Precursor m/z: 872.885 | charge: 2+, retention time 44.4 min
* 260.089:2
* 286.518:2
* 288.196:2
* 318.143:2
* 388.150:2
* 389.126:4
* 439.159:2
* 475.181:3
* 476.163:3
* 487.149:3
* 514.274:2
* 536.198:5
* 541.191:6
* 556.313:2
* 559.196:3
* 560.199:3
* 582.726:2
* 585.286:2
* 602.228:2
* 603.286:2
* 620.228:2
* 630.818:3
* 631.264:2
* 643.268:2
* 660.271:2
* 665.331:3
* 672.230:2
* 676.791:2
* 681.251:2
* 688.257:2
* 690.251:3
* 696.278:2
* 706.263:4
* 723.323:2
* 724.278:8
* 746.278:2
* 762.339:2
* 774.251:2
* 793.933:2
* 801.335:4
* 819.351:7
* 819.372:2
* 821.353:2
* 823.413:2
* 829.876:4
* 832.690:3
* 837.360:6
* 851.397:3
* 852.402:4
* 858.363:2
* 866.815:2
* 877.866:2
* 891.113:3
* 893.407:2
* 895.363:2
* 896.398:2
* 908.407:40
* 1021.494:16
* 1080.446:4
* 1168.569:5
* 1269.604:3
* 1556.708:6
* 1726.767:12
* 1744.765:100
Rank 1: STN(+0.98)GDTFLGGEDFDLR (85%); or other (15%)
Theoretical neutral mass: 1743.7588 Da; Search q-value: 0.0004; Taxon: Caulobacter vibrioides
Fragment assignments: 476.163: b5, 559.196: b6-H2O, 665.331: y5, 696.278: a7, 706.263: b7-H2O, 724.278: b7, 819.351: b8-H2O, 837.360: b8, 851.397: y7, 908.407: y8, 1021.494: y9, 1080.446: b11, 1168.569: y10, 1269.604: y11, 1556.708: y14, 1744.765: p

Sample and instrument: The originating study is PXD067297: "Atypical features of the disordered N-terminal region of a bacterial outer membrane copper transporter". Species sampled: Caulobacter vibrioides NA1000. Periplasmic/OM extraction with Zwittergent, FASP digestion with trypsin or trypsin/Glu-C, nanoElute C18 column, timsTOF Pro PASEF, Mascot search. The sample: strain: NA1000; medium: PYE. Digest: trypsin. The spectra were recorded on timsTOF Pro.